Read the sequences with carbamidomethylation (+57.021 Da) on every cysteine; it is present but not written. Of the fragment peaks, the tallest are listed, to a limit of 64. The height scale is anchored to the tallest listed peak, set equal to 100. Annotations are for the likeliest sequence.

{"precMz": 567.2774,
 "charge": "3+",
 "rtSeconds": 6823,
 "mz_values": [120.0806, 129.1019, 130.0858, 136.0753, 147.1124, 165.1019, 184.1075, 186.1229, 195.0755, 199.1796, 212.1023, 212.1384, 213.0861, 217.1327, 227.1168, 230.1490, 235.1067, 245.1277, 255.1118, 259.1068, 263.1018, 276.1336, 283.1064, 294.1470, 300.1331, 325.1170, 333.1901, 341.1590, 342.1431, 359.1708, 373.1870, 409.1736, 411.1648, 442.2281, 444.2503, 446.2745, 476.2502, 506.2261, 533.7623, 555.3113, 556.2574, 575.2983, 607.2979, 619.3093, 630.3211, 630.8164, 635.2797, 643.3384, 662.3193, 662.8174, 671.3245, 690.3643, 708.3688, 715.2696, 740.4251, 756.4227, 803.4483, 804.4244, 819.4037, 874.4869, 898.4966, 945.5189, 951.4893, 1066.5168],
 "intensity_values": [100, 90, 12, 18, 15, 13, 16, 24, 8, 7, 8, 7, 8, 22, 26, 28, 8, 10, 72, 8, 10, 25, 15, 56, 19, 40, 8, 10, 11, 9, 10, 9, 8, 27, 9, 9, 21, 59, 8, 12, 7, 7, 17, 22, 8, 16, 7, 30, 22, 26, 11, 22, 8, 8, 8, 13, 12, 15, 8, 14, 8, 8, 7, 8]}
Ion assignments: 147.1124 y1, 294.1470 y2, 409.1736 y3, 506.2261 y4, 619.3093 y5, 804.4244 y7, 951.4893 y8, 476.2502 y8++, 1066.5168 y9, 533.7623 y9++, 607.2979 y10++, 671.3245 y11++, 212.1023 b2, 359.1708 b3, 129.1019 y1-H2O, 130.0858 y1-NH3, 230.1490 y2-CH4SO, 442.2281 y4-CH4SO, 555.3113 y5-CH4SO, 740.4251 y7-CH4SO, 444.2503 y8-CH4SO++, 575.2983 y10-CH4SO++, 662.3193 y11-H2O++, 662.8174 y11-NH3++, 195.0755 b2-NH3, 341.1590 b3-H2O, 342.1431 b3-NH3, 184.1075 a2, 333.1901 internal FGK, 373.1870 internal PFQ, 446.2745 internal FGKL, 635.2797 internal PFQFD, 120.0806 Imm-F
Rank 1: NPFQFDFGKLPDM(+15.99)K - near certain
Precursor error: +1.6 ppm
Bonds covered: 11 of 13
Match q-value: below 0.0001
Precursor neutral mass: 1698.810 Da
Stretches of unproven order: N1-P2, G8-K9

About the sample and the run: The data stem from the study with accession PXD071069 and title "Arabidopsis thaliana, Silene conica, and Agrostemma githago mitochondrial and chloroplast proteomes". The study asks how loss of mitochondrial tRNA and ribosomal protein genes has reshaped the mitochondrial translation machinery, by comparing proteomes of purified mitochondria, purified chloroplasts and total leaf tissue across flowering plants with different mitochondrial gene content. Two biological replicates were taken per species and sample type. This subset holds the Arabidopsis thaliana purified chloroplast replicates. Sample conditions: organism: Arabidopsis thaliana; strain: Col-0; material: purified chloroplasts from rosette leaves; time: about 9 weeks after sowing; medium: potting mix, short day (10 h light); extract: PreOmics iST lysis, S-trap tryptic digest. Digestion was done with trypsin. The spectra come from Q Exactive HF, and fragmentation was by HCD.